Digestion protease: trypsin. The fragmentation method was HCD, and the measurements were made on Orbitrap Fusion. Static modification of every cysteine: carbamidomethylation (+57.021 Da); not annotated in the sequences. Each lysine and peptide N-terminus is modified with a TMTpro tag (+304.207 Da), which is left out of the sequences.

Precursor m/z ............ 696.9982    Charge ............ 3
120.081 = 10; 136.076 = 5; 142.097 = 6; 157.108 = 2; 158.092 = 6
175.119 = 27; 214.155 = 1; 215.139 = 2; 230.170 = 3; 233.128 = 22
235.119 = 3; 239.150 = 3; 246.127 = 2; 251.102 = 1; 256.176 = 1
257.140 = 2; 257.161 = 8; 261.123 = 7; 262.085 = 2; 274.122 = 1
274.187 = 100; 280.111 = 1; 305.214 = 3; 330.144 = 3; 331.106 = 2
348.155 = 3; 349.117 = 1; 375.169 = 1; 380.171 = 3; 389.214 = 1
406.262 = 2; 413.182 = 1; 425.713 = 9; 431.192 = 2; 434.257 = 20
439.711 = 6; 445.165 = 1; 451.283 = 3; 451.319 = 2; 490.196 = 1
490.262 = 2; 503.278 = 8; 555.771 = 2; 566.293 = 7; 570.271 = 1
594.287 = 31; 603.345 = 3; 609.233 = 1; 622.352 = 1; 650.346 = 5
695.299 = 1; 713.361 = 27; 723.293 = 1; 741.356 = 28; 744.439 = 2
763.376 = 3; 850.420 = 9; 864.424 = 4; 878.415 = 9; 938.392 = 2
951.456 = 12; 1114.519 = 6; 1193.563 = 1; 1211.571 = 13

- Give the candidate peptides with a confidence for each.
  1) ECFHPYSTCITDVR 0.99

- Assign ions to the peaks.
  y2	274.187
b2	594.287
b3	741.356
y1	175.119
a3	713.361
int. PY-CO	233.128
b1	434.257
y10	1211.571
y8	951.456
F immonium	120.081
a4	850.420
b4	878.415
y2-NH3	257.161
a2	566.293
int. PY	261.123
y9	1114.519
b4++	439.711
y1-NH3	158.092
Y immonium	136.076
y7	864.424
int. HP	235.119
int. PYS	348.155
y6	763.376
int. PYS-H2O	330.144
whole tag	305.214
y5	603.345
a1	406.262
int. CI-CO	246.127
int. STC-H2O	331.106
int. IT	215.139
int. TC	262.085
y1-H2O	157.108
y4	490.262
y3	389.214
int. YS	251.102
int. TCI	375.169
y10-H2O	1193.563
int. STC	349.117
int. CI	274.122
int. CITD	490.196
y2-H2O	256.176
int. CFH	445.165
int. PYSTC	609.233